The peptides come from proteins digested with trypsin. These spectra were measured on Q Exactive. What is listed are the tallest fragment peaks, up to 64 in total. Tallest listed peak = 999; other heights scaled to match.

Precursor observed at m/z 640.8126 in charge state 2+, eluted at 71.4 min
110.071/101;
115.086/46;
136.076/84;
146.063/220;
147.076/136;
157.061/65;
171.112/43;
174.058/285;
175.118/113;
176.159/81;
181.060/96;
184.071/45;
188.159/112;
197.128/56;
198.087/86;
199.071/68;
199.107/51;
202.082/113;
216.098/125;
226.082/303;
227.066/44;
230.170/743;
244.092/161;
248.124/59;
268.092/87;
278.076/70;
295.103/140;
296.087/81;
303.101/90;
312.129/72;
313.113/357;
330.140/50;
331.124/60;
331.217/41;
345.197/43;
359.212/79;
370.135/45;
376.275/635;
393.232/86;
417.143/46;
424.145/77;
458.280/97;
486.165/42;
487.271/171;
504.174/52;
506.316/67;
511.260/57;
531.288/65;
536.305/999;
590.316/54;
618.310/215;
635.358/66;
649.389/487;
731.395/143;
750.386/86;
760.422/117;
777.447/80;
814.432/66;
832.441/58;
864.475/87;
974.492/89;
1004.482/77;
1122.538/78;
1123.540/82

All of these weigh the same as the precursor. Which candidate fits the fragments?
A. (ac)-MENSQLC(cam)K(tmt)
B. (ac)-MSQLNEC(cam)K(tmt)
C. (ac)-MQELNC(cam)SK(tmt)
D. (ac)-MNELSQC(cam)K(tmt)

A, sequence (ac)-MENSQLC(cam)K(tmt). Matched b and y ion counts: 9 for A, 3 for B, 2 for C and 5 for D.

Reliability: 0.99
Annotated peaks:
  146.063 a(1)
  174.058 b(1)
  230.170 intact tag
  303.101 b(2)
  312.129 int. NSQ-H2O
  313.113 int. ENS-H2O
  330.140 int. NSQ
  331.124 int. ENS
  376.275 y(1)
  417.143 b(3)
  486.165 b(4)-H2O
  504.174 b(4)
  536.305 y(2)
  649.389 y(3)
  760.422 y(4)-NH3
  777.447 y(4)
  864.475 y(5)